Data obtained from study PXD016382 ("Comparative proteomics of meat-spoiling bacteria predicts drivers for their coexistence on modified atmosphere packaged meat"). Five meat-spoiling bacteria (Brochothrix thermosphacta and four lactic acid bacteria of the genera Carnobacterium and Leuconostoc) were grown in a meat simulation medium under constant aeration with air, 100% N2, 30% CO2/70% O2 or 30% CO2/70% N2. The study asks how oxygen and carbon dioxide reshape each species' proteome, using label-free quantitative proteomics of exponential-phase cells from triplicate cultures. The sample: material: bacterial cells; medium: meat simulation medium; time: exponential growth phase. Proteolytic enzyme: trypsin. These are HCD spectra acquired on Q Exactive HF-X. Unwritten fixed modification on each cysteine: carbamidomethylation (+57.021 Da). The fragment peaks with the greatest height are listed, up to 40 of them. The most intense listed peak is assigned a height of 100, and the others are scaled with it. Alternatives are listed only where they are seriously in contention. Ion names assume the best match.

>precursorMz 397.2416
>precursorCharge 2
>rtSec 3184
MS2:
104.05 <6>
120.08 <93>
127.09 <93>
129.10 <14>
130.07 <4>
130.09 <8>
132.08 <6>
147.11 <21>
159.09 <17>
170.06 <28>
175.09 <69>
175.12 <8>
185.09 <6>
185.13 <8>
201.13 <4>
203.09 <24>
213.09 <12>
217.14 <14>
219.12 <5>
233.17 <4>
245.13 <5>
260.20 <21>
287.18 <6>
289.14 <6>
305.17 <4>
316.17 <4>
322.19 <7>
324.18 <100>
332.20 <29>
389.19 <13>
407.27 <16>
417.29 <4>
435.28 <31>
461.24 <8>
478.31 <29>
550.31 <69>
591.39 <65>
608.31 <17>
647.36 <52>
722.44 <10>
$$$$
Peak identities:
y1: 147.11
y2: 260.20
y3: 407.27
y4: 478.31
y5: 591.39
y6: 722.44
b2: 203.09
b3: 316.17
y1-H2O: 129.10
y1-NH3: 130.09
a2: 175.09
int LA: 185.13
int ML-CO: 217.14
int AF: 219.12
int ML: 245.13
int LAF: 332.20
imm(M): 104.05
imm(F): 120.08
Plausible peptides: {"AMLAFLK": "99%"}
PTMs: none | Elemental formula: C38H64N8O8S | Monoisotopic mass: 792.4568 Da | Explained intensity: 47% | Stretches of unproven order: none